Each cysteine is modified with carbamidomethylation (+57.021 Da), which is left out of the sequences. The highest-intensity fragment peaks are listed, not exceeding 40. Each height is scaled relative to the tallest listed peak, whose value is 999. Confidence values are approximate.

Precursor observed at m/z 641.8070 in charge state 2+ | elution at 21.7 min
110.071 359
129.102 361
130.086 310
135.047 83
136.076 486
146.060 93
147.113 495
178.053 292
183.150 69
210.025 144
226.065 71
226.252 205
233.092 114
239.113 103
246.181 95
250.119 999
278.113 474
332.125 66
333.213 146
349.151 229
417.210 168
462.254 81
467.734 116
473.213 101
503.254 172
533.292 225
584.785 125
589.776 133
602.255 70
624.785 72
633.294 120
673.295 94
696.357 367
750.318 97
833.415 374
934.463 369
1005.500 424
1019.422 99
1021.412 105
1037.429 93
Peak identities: y1 +K at 147.11, y2 +V at 246.18, y3 +S at 333.21, y4 +E at 462.25, y5 +A at 533.29, y6 +Y at 696.36, y7 +H at 833.42, y7++ at 417.21, y8 +T at 934.46, y8++ at 467.73, y9 +A at 1005.50, y9++ at 503.25, y10++ +Y at 584.79, b2 +NY at 278.11, b3 +A at 349.15, b6 +THY at 750.32, b9 +AES at 1037.43, y1-H2O at 129.10, y1-NH3 at 130.09, b3-NH3 at 332.13, b9-H2O at 1019.42, a2 at 250.12, precursor-NH3++ at 633.29, int(TH) at 239.11, int(YATH) at 473.21, immonium H at 110.07, immonium Y at 136.08
Match: NYATHYAESVK, 0.99
Modified residues: none
Chemical formula: C57H83N15O19
Share of listed intensity explained: 82%
Backbone bonds with an ion: 10 of 10
Observed mass: 1281.599 Da

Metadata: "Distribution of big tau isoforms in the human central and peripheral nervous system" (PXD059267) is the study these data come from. The origin of the sample is Homo sapiens. Peptides were produced with trypsin as the protease. Fragmentation was carried out by HCD, with Orbitrap Exploris 480 as the instrument.